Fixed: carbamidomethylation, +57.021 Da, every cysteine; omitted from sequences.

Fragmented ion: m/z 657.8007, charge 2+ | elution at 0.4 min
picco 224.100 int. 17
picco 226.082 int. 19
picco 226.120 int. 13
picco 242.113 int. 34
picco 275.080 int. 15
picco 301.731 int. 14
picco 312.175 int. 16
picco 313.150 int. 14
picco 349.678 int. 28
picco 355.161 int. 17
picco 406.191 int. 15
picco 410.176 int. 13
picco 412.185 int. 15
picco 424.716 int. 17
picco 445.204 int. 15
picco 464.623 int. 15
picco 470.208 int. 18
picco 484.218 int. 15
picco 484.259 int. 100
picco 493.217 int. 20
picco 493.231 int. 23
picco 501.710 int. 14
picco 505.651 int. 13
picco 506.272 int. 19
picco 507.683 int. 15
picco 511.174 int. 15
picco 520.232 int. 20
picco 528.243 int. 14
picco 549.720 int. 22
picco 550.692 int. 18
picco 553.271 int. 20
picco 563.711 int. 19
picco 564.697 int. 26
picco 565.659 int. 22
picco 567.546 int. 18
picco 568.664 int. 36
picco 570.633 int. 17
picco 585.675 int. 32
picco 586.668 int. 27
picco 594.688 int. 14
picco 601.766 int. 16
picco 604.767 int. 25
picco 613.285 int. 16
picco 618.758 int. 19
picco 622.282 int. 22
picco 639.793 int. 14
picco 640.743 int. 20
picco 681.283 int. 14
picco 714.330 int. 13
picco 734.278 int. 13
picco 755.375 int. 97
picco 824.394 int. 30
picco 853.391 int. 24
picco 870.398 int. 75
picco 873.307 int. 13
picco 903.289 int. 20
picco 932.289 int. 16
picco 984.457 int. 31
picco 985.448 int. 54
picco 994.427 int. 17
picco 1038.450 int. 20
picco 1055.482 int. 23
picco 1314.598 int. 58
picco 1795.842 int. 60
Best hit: ATSANDGVDATHR
Conf.: 99%
Not ruled out: none
Mods: none | Molecular formula: C51H83N19O22 | Error: -7.0 ppm | Explained intensity: 35% | From protein: Zona pellucida sperm-binding protein 3 (A0A8C9XXY7) | Residues: 323-335 | Observed mass: 1313.587 Da | Residues whose order the peaks leave open: T2-S3, A4-N5, V8-D9, A10-T11, H12-R13
Peak labels: 312.175 y2; 484.259 y4; 349.678 y6^2; 755.375 y7; 870.398 y8; 1055.482 y10; 528.243 y10^2; 622.282 y12^2; 445.204 b5; 484.218 y9-NH3^2; 1038.450 y10-NH3; 242.113 b3-H2O; 313.150 b4-H2O; 1314.598 prec

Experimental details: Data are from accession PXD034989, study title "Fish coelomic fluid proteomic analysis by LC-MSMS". The peptides result from digestion with trypsin. The instrument in this experiment was timsTOF Pro.